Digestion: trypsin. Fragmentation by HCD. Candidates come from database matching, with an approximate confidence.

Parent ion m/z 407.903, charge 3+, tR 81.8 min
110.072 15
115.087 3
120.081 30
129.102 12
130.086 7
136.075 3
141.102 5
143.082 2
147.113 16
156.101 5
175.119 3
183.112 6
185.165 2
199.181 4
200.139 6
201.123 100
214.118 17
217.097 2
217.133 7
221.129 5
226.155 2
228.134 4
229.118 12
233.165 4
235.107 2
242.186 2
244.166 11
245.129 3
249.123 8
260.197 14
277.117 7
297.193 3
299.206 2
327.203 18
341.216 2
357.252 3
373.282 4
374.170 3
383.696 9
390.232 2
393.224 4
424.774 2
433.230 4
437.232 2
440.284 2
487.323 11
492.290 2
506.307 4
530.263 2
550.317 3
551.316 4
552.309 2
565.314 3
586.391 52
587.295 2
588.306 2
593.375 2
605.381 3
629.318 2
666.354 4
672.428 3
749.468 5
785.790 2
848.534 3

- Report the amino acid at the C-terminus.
  The residue is lysine (K).

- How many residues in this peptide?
  Residues: 11.

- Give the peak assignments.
  147.11 → y1
244.17 → y2
357.25 → y3
593.38 → y5
297.19 → y5(2+)
749.47 → y7
848.53 → y8
424.77 → y8(2+)
245.13 → b2
374.17 → b3
530.26 → b5
629.32 → b6
383.70 → b7(2+)
433.23 → b8(2+)
129.10 → y1-H2O
130.09 → y1-NH3
226.16 → y2-H2O
217.13 → a2
393.22 → internal-VGVH
110.07 → imm. H
120.08 → imm. F

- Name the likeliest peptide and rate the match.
  PFEVGVHVLPK 99%

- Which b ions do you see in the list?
  b2, b3, b5, b6, b7 and b8.